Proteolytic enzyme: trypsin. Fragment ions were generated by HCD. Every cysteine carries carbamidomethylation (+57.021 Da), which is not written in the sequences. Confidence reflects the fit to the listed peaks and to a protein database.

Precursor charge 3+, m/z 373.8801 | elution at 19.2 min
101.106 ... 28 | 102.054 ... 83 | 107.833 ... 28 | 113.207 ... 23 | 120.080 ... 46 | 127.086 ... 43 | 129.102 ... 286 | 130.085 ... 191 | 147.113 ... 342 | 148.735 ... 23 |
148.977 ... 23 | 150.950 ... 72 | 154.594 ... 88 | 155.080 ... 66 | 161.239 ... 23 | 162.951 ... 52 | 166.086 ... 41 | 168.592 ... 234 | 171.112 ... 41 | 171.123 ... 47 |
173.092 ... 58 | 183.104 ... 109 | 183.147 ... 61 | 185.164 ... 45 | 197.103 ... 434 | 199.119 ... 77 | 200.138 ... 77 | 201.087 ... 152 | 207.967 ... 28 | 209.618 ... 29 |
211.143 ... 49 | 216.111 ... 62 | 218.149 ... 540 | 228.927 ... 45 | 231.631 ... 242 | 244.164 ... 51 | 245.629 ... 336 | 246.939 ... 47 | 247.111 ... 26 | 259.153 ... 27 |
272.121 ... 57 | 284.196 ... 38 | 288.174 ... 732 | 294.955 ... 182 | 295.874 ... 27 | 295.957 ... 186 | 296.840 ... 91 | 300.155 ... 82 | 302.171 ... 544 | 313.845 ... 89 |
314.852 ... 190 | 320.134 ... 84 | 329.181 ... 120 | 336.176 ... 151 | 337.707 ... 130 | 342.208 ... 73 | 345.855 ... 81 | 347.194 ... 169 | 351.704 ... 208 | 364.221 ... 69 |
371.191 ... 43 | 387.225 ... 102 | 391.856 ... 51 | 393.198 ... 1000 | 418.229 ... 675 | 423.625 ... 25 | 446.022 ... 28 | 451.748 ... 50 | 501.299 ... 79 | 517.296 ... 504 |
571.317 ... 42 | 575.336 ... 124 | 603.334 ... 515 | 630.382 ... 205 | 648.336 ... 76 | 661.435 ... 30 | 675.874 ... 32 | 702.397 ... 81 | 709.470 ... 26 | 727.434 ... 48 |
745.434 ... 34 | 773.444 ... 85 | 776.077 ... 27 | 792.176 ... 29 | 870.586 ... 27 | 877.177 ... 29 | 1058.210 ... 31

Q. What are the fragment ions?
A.
mz,ion
147.113,y1 +K
218.149,y2 +A
347.194,y3 +E
418.229,y4 +A
209.618,y4^2
517.296,y5 +V
259.153,y5^2
630.382,y6 +L
727.434,y7 +P
364.221,y7^2
199.119,b1 +(ac)-R
336.176,b2 +H
168.592,b2^2
393.198,b3 +G
197.103,b3^2
245.629,b4^2 +P
603.334,b5 +L
302.171,b5^2
702.397,b6 +V
351.704,b6^2
773.444,b7 +A
387.225,b7^2
451.748,b8^2 +E
129.102,y1-H2O
130.085,y1-NH3
200.138,y2-H2O
329.181,y3-H2O
171.123,a1
575.336,a5
127.086,internal GP-CO
155.080,internal GP
171.112,internal VA
173.092,internal AE-CO
183.147,internal PL-CO
201.087,internal AE
211.143,internal PL
272.121,internal AEA
284.196,internal LVA
300.155,internal VAE
371.191,internal VAEA
101.106,imm(K)
102.054,imm(E)

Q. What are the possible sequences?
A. (ac)-RHGPLVAEAK
Confidence: 0.99

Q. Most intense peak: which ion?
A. The m/z 393.198 peak is b3, meaning the first 3 residues (RHG), charge 1+.